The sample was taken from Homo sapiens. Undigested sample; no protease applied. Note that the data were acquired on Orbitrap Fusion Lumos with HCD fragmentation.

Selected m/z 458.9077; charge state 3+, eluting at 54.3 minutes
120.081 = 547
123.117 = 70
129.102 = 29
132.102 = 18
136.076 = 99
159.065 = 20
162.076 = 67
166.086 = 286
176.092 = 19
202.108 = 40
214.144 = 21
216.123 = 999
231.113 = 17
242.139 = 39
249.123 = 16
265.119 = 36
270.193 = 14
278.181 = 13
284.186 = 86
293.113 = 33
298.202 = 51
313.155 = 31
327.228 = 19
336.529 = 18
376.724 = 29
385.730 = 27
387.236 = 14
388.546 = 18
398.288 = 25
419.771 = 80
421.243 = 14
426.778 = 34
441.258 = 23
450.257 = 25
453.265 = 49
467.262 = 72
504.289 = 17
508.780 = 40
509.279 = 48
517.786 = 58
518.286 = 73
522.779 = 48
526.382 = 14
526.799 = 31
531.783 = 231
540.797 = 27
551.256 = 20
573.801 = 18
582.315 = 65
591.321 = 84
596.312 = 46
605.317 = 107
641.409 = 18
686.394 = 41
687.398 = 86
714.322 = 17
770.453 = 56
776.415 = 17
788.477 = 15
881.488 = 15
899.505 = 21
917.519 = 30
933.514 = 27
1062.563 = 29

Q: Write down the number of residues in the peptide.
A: 10 amino acid residues.

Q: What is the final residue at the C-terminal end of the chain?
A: The residue is phenylalanine (F).

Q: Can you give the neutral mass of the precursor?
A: In daltons, 1373.701, from (m/z − 1.00728) × 3.

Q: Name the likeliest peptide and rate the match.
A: RLKKDEYEFF
Confidence in the match: 99%

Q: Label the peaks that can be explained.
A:
ion	m/z
immonium F	120.08
immonium Y	136.08
y1	166.09
b2	270.19
y2	313.16
b6-H2O^2	376.72
b6^2	385.73
b3	398.29
b7^2	467.26
b8-H2O^2	522.78
b4	526.38
b8^2	531.78
b9-H2O^2	596.31
b9^2	605.32
b5	641.41
b6	770.45
b7	933.51
b8	1062.56

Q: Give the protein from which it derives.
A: Phenylalanine-4-hydroxylase (PAH, P00439), residues 71 to 80.

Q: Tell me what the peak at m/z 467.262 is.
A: What appears at m/z 467.262 is b7^2, namely the first 7 residues (RLKKDEY), charge 2+.

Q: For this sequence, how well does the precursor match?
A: Compared with the calculated m/z (458.9066), the error amounts to +2.4 ppm.